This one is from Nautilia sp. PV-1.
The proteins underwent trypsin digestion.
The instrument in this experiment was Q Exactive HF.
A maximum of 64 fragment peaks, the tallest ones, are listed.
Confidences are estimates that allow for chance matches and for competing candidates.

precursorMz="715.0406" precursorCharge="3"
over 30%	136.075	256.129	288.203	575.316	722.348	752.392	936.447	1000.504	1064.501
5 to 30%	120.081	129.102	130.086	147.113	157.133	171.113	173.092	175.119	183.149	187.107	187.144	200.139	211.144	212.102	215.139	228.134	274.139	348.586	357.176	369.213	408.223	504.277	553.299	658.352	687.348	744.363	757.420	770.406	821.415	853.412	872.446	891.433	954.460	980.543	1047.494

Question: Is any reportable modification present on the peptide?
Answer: Yes, as follows: oxidation on M16.

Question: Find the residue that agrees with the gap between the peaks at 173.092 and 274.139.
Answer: The interval measures 101.047 and matches threonine (T), residue mass 101.048.

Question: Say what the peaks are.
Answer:
b2 173.092
y1 175.119
internal PL-CO 183.149
internal TI-CO 187.144
internal PL 211.144
internal TI 215.139
internal VGA 228.134
b3-H2O 256.129
b3 274.139
y2 288.203
b4-H2O 369.213
y4 504.277
internal PLVGAD 553.299
y5 575.316
y6-CH4SO 658.352
y6 722.348
b8-H2O 752.392
y7-CH4SO 757.420
b8 770.406
y7 821.415
y8-CH4SO 872.446
y8 936.447
b10 980.543
y10-CH4SO 1000.504
y10 1064.501

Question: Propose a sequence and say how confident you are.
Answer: TATIQGPTPLVGADVM(+15.99)ATDLR
Est. probability: 99%